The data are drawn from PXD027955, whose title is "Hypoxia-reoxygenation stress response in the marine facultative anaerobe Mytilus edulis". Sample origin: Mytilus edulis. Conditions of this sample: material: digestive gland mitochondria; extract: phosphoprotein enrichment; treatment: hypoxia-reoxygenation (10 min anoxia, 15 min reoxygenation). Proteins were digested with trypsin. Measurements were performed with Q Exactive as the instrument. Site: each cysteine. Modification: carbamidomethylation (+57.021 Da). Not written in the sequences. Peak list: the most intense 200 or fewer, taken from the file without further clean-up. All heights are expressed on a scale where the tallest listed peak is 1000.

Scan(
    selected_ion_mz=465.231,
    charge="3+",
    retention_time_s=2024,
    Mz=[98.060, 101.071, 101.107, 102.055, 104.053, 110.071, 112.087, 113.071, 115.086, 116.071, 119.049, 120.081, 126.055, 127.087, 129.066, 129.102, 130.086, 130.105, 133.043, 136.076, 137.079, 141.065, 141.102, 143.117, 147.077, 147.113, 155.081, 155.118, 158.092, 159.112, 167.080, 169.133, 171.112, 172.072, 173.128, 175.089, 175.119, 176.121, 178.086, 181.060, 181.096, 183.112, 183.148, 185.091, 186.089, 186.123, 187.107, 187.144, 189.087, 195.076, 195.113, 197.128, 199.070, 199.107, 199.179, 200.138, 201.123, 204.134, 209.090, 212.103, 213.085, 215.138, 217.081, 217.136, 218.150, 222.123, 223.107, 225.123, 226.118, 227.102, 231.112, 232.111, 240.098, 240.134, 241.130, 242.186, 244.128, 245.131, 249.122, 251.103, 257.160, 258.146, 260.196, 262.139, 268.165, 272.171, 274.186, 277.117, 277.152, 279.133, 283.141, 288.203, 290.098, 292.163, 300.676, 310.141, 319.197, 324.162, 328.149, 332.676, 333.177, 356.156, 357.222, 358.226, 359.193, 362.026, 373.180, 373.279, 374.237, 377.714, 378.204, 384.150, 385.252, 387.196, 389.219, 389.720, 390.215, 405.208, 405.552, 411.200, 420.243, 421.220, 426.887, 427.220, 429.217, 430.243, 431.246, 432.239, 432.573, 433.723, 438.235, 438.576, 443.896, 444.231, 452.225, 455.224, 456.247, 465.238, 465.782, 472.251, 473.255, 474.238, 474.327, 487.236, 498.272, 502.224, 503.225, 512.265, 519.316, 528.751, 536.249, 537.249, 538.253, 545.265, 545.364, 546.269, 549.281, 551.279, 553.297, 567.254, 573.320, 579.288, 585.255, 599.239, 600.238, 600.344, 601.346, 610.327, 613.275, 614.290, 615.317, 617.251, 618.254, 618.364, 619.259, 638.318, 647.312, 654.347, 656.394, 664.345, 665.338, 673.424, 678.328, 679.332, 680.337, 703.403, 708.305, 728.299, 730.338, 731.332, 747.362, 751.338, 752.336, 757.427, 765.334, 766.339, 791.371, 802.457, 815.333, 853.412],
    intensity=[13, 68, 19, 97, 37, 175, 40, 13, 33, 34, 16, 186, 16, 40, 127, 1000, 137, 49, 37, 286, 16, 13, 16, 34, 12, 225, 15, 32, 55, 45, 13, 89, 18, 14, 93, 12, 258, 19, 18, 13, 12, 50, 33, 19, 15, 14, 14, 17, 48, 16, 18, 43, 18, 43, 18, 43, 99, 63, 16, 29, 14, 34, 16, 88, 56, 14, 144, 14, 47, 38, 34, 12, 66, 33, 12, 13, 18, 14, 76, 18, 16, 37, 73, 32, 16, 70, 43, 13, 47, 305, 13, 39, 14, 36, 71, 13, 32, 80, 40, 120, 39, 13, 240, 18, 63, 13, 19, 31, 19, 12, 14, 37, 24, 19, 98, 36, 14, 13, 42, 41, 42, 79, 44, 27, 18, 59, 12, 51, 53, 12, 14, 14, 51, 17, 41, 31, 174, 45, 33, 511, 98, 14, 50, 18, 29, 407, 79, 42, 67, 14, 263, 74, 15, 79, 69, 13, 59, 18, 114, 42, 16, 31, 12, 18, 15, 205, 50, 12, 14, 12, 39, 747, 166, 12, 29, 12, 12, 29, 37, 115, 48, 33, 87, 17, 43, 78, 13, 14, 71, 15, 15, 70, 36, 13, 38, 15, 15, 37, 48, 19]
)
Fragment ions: {"175.119": "y1", "274.186": "y2", "421.220": "y3", "536.249": "y4", "664.345": "y5", "332.676": "y5^2", "389.219": "y6^2", "426.887": "y10^3", "217.081": "b2", "373.180": "b3", "502.224": "b4", "617.251": "b5", "730.338": "b6", "487.236": "b8^2", "158.092": "y1-NH3", "257.160": "y2-NH3", "357.222": "y3-CH4SO", "472.251": "y4-CH4SO", "600.344": "y5-CH4SO", "647.312": "y5-NH3", "300.676": "y5-CH4SO^2", "324.162": "y5-NH3^2", "199.070": "b2-H2O", "356.156": "b3-NH3", "599.239": "b5-H2O", "189.087": "a2", "443.896": "parent-CH4SO^3", "387.196": "int(TRE)", "101.107": "imm. K", "102.055": "imm. E", "104.053": "imm. M", "112.087": "imm. R-NH3", "176.121": "y1 13C", "333.177": "y5^2 13C", "358.226": "y3-CH4SO 13C", "389.720": "y6^2 13C", "427.220": "y10^3 13C", "444.231": "parent-CH4SO^3 13C", "473.255": "y4-CH4SO 13C", "503.225": "b4 13C", "537.249": "y4 13C", "538.253": "y4 13C2", "600.238": "b5-H2O 13C", "601.346": "y5-CH4SO 13C", "618.254": "b5 13C", "619.259": "b5 13C2"}
Interpretation: DTREDIKDM(ox)VR
Conf.: high, 99%
PTMs: oxidation on M9
Formula: C55H96N18O22S
Calculated mass: 1392.6667 Da
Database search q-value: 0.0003
Measured neutral mass: 1392.671 Da
Residues whose order the peaks leave open: none